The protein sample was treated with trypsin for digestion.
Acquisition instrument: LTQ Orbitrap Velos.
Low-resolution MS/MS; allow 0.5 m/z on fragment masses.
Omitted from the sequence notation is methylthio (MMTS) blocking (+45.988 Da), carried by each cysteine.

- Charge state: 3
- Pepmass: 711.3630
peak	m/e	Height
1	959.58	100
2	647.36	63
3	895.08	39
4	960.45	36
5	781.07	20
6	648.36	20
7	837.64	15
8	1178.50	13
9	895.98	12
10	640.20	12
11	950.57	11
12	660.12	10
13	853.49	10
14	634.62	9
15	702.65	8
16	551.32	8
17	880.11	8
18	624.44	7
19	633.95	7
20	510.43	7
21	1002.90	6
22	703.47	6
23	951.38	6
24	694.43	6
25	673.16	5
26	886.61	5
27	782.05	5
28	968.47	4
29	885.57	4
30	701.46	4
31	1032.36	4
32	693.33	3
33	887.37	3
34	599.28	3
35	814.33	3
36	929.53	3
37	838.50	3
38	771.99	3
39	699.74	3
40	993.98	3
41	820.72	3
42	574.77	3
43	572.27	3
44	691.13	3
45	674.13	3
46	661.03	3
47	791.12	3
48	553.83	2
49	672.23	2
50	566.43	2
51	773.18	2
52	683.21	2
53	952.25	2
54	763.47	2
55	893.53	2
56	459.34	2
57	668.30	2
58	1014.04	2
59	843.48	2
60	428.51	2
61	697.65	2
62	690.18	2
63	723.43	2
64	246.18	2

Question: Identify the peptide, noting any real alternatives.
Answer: DVEDLELAVQKSDQDKATK (confident, 99%)

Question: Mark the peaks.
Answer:
- y10++, 574.77
- y11++, 624.44
- y12++, 660.12
- y14++, 781.07
- y15++, 837.64
- y16++, 895.08
- y17++, 959.58
- y17+++, 640.20
- b4, 459.34
- b5, 572.27
- b6, 701.46
- b7, 814.33
- b8, 885.57
- b15++, 843.48
- y17-H2O++, 950.57
- b6-H2O, 683.21

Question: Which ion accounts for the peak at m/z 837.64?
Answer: m/z 837.64: y15++, the last 15 residues (LELAVQKSDQDKATK), charge 2+.

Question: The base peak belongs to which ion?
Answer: m/z 959.58 is assigned as y17++, that is, the last 17 residues (EDLELAVQKSDQDKATK), charge 2+.

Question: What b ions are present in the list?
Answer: b4, b5, b6, b7, b8 and b15.